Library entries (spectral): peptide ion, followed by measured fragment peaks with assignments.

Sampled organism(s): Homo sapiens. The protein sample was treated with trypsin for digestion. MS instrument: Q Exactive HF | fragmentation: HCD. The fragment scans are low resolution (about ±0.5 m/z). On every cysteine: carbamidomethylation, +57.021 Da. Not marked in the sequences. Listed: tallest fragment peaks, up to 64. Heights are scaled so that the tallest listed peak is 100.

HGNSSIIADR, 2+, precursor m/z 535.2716
129.13	3	?
133.20	3	?
138.09	2	?
147.03	3	?
150.08	2	?
158.11	5	y1-NH3
167.10	12	a2
175.20	40	y1
178.08	3	?
194.09	8	?
195.10	39	b2
244.10	2	?
246.17	3	?
259.19	2	?
262.04	2	?
273.19	6	y2-NH3
274.40	2	?
290.10	6	y2
291.14	11	b3-H2O
292.11	4	?
307.20	6	?
309.12	7	b3
310.22	2	?
328.33	2	?
344.14	5	y3-NH3
361.22	4	y3
362.25	2	?
378.15	3	b4-H2O
384.24	3	?
389.16	2	?
396.21	5	b4
413.17	2	?
420.20	2	?
424.21	2	?
441.30	3	?
457.23	4	y4-NH3
459.24	2	?
465.22	4	b5-H2O
474.22	9	y4
483.34	2	?
517.54	7	?
518.45	3	?
526.40	11	precursor-H2O++
527.22	2	?
568.64	2	?
578.36	5	?
587.31	5	y5
596.31	4	b6
674.36	7	y6
691.54	2	?
709.30	3	b7
761.39	16	y7
762.29	3	?
771.44	2	?
858.55	8	?
875.45	37	y8
876.55	10	y8 iso1
895.54	3	b9
902.53	2	?
914.45	4	y9-H2O
915.40	8	y9-NH3
932.45	100	y9
933.51	20	y9 iso1
943.48	3	?
Estimated probability: 0.99